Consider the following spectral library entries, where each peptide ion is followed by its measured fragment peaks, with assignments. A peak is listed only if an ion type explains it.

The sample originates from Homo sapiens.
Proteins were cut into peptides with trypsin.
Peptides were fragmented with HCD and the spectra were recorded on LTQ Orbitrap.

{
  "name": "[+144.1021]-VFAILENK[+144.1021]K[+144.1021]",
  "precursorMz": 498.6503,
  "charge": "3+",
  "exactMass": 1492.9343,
  "peakList": [[120.08,81,"imm(F)"],[145.11,41,"intact tag"],[216.18,7,"a1"],[244.18,12,"b1"],[291.21,100,"y1"],[330.72,7,"y3-NH3²⁺"],[339.23,39,"y3²⁺"],[391.25,11,"b2"],[394.75,14,"y4-H2O²⁺"],[403.75,12,"y4²⁺"],[460.29,53,"y5²⁺"],[462.28,34,"b3"],[492.98,9,"p-NH3³⁺"],[493.31,14,"p-NH3³⁺ isotope"],[516.84,31,"y6²⁺"],[517.34,32,"y6²⁺ isotope"],[552.35,19,"y7²⁺"],[563.41,14,"y2"],[575.37,11,"b4"],[625.89,57,"y8²⁺"],[677.46,23,"y3"],[788.49,5,"y4-H2O"],[806.50,17,"y4"],[919.58,11,"y5"]]
}
Confidence in the match: 99%

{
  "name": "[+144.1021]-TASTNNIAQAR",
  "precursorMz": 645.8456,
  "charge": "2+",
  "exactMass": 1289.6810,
  "peakList": [[112.09,17,"imm(R-NH3)"],[145.11,31,"intact tag"],[158.09,33,"y1-NH3"],[175.12,36,"y1"],[218.16,41,"a1"],[246.16,41,"b1"],[317.20,15,"b2"],[374.21,20,"y3"],[386.22,63,"b3-H2O"],[404.23,22,"b3"],[445.25,100,"y4"],[487.26,19,"b4-H2O"],[558.34,30,"y5"],[619.32,24,"b5"],[636.84,65,"p-H2O²⁺"],[637.34,90,"p-NH3²⁺"],[672.38,50,"y6"],[733.36,57,"b6"],[786.42,34,"y7"],[828.44,20,"b7-H2O"],[1045.54,24,"b9"]]
}
Confidence in the match: 99%

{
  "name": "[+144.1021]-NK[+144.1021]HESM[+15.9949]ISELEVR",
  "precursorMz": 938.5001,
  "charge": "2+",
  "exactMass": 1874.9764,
  "peakList": [[112.09,20,"imm(R-NH3)"],[158.09,29,"y1-NH3"],[175.12,62,"y1"],[274.19,100,"y2"],[503.36,29,"a2"],[516.31,42,"y4"],[531.36,36,"b2"],[640.42,35,"a3"],[668.42,49,"b3"],[732.39,19,"y6"],[769.46,23,"a4"],[797.46,32,"b4"],[906.50,45,"p-CH4SO²⁺"]]
}
Confidence in the match: 99%